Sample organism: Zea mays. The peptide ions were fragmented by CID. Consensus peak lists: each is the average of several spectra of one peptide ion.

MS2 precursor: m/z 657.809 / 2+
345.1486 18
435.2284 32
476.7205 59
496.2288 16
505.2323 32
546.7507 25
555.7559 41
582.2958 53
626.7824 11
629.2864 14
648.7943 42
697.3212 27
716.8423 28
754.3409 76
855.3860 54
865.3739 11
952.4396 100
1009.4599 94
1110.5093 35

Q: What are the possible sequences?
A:
  GFTGPTGDFPYR [very high, 99%]

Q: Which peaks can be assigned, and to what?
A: 435.2284 [y3], 582.2958 [y4], 697.3212 [y5], 754.3409 [y6], 855.3860 [y7], 952.4396 [y8], 476.7205 [y8²⁺], 1009.4599 [y9], 505.2323 [y9²⁺], 1110.5093 [y10], 555.7559 [y10²⁺], 629.2864 [y11²⁺], 496.2288 [y9-H2O²⁺], 546.7507 [y10-H2O²⁺], 345.1486 [b4-H2O], 648.7943 [precursor-H2O²⁺]

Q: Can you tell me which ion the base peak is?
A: The peak at m/z 952.4396 comes from y8, that is, the last 8 residues (PTGDFPYR), charge 1+.